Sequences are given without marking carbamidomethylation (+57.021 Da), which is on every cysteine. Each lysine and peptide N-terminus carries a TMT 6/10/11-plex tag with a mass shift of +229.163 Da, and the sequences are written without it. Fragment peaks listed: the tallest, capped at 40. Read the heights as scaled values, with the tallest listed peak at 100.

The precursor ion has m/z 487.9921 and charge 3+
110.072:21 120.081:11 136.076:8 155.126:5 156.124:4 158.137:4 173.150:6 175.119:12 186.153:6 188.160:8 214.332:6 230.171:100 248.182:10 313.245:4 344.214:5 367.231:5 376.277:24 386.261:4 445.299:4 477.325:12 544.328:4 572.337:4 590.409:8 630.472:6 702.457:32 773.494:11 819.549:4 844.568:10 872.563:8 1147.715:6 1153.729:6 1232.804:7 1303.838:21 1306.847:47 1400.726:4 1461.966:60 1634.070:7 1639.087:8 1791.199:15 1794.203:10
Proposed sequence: KDAVLTK (confidence 0.99)
Monoisotopic mass: 1460.9535 Da; Precursor error: +0.7 ppm; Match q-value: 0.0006; Stretches of unproven order: K1-D2
Fragment annotation: 230.171: cleaved tag; 376.277: y1; 477.325: y2; 590.409: y3; 702.457: b2; 773.494: b3; 844.568: a4; 872.563: b4; 1461.966: parent

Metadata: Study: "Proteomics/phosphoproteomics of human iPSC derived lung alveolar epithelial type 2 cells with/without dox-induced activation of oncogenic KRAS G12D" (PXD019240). Sample: Homo sapiens. The sample: strain: iPSC line with NKX2-1 GFP and SFTPC tdTomato reporters; material: iPSC-derived alveolar epithelial type 2 cells; genotype: doxycycline-inducible KRAS G12D in AAVS1; extract: whole proteome; tmt mix: doxycycline vs vehicle. The peptides come from proteins digested with trypsin. The measurements were made on Q Exactive HF-X. Processing: isotope clusters collapsed and converted to charge 1; other peaks left as measured.